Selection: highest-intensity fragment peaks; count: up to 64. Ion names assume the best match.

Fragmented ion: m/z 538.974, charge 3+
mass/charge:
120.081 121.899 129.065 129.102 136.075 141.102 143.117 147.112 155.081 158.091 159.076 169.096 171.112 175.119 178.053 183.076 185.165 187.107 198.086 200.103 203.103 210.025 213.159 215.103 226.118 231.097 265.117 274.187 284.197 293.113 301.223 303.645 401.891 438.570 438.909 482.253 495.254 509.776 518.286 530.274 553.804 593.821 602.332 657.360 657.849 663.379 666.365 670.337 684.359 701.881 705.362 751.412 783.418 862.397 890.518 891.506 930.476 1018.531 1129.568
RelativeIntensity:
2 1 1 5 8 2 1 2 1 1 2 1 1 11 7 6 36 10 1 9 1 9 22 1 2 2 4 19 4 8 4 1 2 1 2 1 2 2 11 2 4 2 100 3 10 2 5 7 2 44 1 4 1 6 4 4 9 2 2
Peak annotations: y1 at 175.119, y2 at 274.187, y9^2 at 518.286, y10^2 at 553.804, y11^2 at 602.332, y12^2 at 666.365, y13^2 at 701.881, y14^2 at 751.412, b2 at 213.159, b3 at 284.197, y1-NH3 at 158.091, y9-NH3 at 1018.531, y9-NH3^2 at 509.776, y11-NH3^2 at 593.821, y12-H2O^2 at 657.360, y12-NH3^2 at 657.849, a2 at 185.165, PA-CO internal at 141.102, VA-CO internal at 143.117, GP internal at 155.081, PA internal at 169.096, VA internal at 171.112, AQ internal at 200.103, QP internal at 226.118
Suggested sequence: LVAQPAPQGPRPEVR (confidence 0.99)
Modified residues: none; Elemental formula: C71H119N23O20; Matched intensity: 71%; Backbone bonds with an ion: 8 of 14; Organism: Amycolatopsis mediterranei; Measured neutral mass: 1613.900 Da

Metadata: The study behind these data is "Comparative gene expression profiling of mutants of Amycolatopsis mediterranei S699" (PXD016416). Taxonomy: Amycolatopsis mediterranei S699. Conditions of this sample: material: cells. The proteins underwent trypsin digestion. The mass spectrometer used for acquisition was Q Exactive.